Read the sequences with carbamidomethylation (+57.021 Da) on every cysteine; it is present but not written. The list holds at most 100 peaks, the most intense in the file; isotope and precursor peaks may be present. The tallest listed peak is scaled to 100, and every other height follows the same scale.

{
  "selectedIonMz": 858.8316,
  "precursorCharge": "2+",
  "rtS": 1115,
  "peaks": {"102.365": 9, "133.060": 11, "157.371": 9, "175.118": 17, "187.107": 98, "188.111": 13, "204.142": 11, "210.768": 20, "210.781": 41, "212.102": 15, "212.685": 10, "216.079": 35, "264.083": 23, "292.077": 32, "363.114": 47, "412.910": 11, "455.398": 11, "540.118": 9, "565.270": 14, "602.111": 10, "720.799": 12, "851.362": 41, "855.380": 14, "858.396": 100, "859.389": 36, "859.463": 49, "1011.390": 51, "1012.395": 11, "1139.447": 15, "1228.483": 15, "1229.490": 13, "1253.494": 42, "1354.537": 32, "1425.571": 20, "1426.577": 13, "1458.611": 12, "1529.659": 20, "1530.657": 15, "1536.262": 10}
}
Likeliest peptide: CMATNQCGNDMTSAR
Confidence: 0.99
PTMs: only the fixed ones
Elemental formula: C62H105N23O26S4
Calculated monoisotopic mass: 1715.6484 Da
Precursor mass error: +0.1 ppm
Explained intensity: 37%
Bonds covered: 8 of 14
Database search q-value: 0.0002
Source protein: Titin-like isoform X3 (LOC116288075, A0A6P8HDK5)
Location: 12208-12222
Observed mass: 1715.649 Da
Order taken from the database: C1-M2, G8-D10, M11-A14
Fragment ions: y1 = 175.118 | a2 = 264.083 | b2 = 292.077 | b3 = 363.114 | y5 = 565.270 | y8 = 851.362 | y9 = 1011.390 | y9 iso1 = 1012.395 | y10 = 1139.447 | y11 = 1253.494 | y12 = 1354.537 | y13 = 1425.571 | y13 iso1 = 1426.577

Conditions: The biological source of the sample is Actinia fragacea. The sample: extract: SDT buffer protein extract, trypsin digest. Protease: trypsin. Instrument for these spectra: Q Exactive HF.